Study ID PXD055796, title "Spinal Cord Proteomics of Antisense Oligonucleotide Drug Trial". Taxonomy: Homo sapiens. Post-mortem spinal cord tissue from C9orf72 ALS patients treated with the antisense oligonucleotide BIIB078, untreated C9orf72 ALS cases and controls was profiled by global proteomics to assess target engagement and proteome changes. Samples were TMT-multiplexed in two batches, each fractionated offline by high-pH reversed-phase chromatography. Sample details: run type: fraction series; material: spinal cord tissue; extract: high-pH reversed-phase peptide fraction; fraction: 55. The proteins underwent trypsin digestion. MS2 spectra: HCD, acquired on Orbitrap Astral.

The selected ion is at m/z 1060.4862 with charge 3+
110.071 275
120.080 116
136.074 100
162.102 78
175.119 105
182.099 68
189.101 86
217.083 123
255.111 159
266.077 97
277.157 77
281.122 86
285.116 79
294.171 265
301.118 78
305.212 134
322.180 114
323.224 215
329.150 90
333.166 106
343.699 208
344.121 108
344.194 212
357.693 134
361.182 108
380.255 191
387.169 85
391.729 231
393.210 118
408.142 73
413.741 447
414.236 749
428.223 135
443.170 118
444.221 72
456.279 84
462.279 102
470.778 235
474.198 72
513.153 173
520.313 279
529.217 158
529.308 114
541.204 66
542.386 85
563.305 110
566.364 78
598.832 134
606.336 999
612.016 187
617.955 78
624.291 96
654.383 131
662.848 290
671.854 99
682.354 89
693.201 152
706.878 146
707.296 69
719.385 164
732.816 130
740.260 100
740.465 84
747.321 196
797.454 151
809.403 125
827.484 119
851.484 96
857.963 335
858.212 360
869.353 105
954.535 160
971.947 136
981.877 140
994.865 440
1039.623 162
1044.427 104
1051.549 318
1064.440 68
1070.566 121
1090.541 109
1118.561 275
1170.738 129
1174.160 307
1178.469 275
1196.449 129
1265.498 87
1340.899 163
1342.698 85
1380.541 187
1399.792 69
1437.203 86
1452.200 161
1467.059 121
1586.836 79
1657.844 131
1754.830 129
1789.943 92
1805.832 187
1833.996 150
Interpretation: (tmtpro)-SHNALLVGDMAYYDFNGEMEQEADR, almost certain
Modified residues: a TMTpro tag on the N-terminus
Molecular formula: C130[13C]7H204N34[15N]2O47S2
Mass error: +2.2 ppm
Backbone bonds with an ion: 13 of 24
From protein: Beta-adducin (ADD2, P35612)
Residues: 247-271
Protein's organism: Homo sapiens
Termini: one end was not made by the enzyme
Order taken from the database: S1-H2, G8-D9, A11-F15, G17-M19, E20-E22, A23-D24
What each peak is:
Imm-H: 110.071
Imm-F: 120.080
Imm-Y: 136.074
y1: 175.119
whole tag: 305.212
b3^2: 322.180
b4^2: 357.693
y3: 361.182
b5^2: 414.236
b6^2: 470.778
b7^2: 520.313
b2: 529.308
b9^2: 606.336
b10-18^2: 662.848
b10^2: 671.854
y6: 747.321
b5: 827.484
b7: 1039.623
y9: 1064.440
y10: 1178.469
b10: 1342.698